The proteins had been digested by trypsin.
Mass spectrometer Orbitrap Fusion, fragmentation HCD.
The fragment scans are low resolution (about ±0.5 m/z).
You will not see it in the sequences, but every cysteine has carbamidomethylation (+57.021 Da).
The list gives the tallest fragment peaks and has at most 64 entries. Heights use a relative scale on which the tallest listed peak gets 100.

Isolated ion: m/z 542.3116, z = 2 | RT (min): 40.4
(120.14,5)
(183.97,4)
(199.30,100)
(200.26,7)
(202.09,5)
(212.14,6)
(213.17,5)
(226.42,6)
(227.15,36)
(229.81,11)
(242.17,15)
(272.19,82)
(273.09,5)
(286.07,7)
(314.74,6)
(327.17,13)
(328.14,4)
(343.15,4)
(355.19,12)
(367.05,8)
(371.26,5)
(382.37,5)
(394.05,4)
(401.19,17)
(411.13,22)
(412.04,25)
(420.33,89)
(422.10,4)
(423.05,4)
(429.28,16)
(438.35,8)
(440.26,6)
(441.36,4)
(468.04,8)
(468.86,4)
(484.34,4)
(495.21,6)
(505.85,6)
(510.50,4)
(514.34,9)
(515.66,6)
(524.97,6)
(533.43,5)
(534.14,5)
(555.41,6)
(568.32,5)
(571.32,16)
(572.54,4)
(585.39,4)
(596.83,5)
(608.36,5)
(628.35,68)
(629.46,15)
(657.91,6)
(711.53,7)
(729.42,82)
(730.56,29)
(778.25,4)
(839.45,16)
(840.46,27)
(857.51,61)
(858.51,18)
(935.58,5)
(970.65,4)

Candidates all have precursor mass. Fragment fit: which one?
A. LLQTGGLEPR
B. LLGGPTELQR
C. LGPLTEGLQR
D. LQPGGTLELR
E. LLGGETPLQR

A, which is LLQTGGLEPR. Number of matched b and y ions: 13 for A, 6 for B, 1 for C, 3 for D and 6 for E.

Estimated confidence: near certain
Peak identities: 199.30 [a2], 420.33 [y8-H2O^2], 272.19 [y2], 729.42 [y7], 628.35 [y6], 857.51 [y8], 227.15 [b2], 730.56 [y7 isotope], 840.46 [y8-NH3], 858.51 [y8 isotope], 401.19 [y3], 571.32 [y5], 429.28 [y8^2], 839.45 [y8-H2O], 629.46 [y6 isotope], 327.17 [a3], 355.19 [b3], 514.34 [y4], 438.35 [b4-H2O], 314.74 [y6^2], 495.21 [b5-H2O], 533.43 [precursor-H2O^2], 970.65 [y9]